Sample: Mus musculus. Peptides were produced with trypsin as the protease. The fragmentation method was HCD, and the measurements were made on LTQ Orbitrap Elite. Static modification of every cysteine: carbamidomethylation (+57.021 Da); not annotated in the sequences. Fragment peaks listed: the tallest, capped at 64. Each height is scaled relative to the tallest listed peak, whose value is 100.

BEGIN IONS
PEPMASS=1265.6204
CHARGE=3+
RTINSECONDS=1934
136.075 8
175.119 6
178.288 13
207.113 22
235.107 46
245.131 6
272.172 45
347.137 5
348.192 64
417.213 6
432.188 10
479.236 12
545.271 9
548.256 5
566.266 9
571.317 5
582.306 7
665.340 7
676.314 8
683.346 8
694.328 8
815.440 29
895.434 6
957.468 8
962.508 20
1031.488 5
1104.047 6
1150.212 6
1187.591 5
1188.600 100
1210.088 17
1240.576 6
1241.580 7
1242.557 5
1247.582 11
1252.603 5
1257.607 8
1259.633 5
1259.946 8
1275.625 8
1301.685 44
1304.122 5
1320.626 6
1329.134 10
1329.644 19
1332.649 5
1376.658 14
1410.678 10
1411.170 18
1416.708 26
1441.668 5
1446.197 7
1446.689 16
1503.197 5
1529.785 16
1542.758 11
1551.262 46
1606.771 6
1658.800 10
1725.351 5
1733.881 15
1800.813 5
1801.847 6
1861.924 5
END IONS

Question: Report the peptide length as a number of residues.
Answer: The peptide is 33 residues long.

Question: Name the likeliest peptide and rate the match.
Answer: AYLMSQPLAYHTPDCGKQGFIDLPEFPFGLEPR
Est. probability: 0.99

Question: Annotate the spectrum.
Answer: 175.119 [y1 +R], 272.172 [y2 +P], 571.317 [y5 +GLE], 815.440 [y7 +PF], 962.508 [y8 +F], 1188.600 [y10 +PE], 1301.685 [y11 +L], 1416.708 [y12 +D], 1529.785 [y13 +I], 1733.881 [y15 +GF], 1861.924 [y16 +Q], 1104.047 [y19²⁺ +CGK], 1210.088 [y21²⁺ +PD], 1329.134 [y23²⁺ +HT], 1410.678 [y24²⁺ +Y], 1446.197 [y25²⁺ +A], 1551.262 [y27²⁺ +PL], 1658.800 [y29²⁺ +SQ], 235.107 [b2 +AY], 348.192 [b3 +L], 479.236 [b4 +M], 566.266 [b5 +S], 694.328 [b6 +Q], 1275.625 [b11], 1376.658 [b12 +T], 1031.488 [b18²⁺], 1247.582 [b22²⁺], 1304.122 [b23²⁺ +L], 1320.626 [y23-NH3²⁺], 1542.758 [y27-NH3²⁺], 1606.771 [y28-NH3²⁺], 548.256 [b5-H2O], 676.314 [b6-H2O], 957.468 [b9-H2O], 1257.607 [b11-H2O], 1801.847 [b32-H2O²⁺], 207.113 [a2], 1259.633 [precursor-H2O³⁺], 1259.946 [precursor-NH3³⁺], 245.131 [internal LM], 347.137 [internal MSQ], 582.306 [internal PLAYH], 683.346 [internal PLAYHT], 136.075 [imm. Y], 1329.644 [y23²⁺ 13C], 1411.170 [y24²⁺ 13C], 1446.689 [y25²⁺ 13C]

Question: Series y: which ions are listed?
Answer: y1, y2, y5, y7, y8, y10, y11, y12, y13, y15, y16, y19, y21, y23, y24, y25, y27 and y29.